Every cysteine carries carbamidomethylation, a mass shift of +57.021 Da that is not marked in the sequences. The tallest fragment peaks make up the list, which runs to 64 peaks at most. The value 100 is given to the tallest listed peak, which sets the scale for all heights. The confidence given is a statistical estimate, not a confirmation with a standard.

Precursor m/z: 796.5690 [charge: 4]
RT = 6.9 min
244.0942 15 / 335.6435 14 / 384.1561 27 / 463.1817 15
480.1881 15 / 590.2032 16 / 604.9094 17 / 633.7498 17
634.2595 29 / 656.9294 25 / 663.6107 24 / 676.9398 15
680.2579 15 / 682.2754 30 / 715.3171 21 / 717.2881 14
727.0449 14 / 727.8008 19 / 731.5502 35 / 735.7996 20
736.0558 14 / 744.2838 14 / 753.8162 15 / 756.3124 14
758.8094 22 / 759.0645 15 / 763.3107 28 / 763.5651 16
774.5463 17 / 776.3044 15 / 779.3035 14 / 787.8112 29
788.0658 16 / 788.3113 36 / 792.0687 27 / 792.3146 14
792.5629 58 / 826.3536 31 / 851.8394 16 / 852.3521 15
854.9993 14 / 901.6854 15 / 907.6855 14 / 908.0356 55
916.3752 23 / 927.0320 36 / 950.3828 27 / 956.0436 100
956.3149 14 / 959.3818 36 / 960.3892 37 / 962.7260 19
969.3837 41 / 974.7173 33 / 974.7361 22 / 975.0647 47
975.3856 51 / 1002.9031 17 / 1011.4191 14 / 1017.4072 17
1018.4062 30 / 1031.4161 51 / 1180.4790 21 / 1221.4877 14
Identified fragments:
463.1817 → y5
744.2838 → y8 +HGS
959.3818 → y10 +SQ
480.1881 → y10^2
633.7498 → y13^2 +SGY
851.8394 → b19^2
1002.9031 → b22^2 +QSS
1031.4161 → b23^2 +G
907.6855 → b29^3
974.7173 → b32^3 +GSG
1017.4072 → b33^3 +Q
244.0942 → y2-18
590.2032 → y7-17
384.1561 → b9-18^2
1018.4062 → b11-17
950.3828 → b21-18^2
792.0687 → prec-18^4
792.3146 → prec-17^4
960.3892 → y10 M+1
Putative peptide: HGSGSGQSSSYGQHGSGSGQSSGYSQHGSGSGQD
Confidence in the match: 85%
Runners-up: none
Modified residues: none
Chemical formula: C123H179N45O56
Monoisotopic mass: 3182.2542 Da
Precursor error: -2.3 ppm
Explained intensity: 28%
Backbone bonds with an ion: 9 of 33
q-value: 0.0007
Protein: Hornerin (HRNR, Q86YZ3)
Taxon: Homo sapiens
Cleavage: one end was not made by the enzyme

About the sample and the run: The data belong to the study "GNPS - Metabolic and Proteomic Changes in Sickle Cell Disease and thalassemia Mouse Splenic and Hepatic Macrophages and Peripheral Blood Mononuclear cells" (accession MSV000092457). The sample is from Mus musculus. The study asks how macrophage metabolism and proteome are reprogrammed in two mouse models of beta-globin disorders: Berkeley sickle cell mice (Berk-ss) and beta-thalassemia mice (Hbbth3/+). Both are compared with background C57BL6/J mice. Spleen macrophages, liver macrophages and peripheral blood mononuclear cells were profiled by metabolomics and proteomics. The proteins had been digested by trypsin. The instrument in this experiment was timsTOF Pro 2.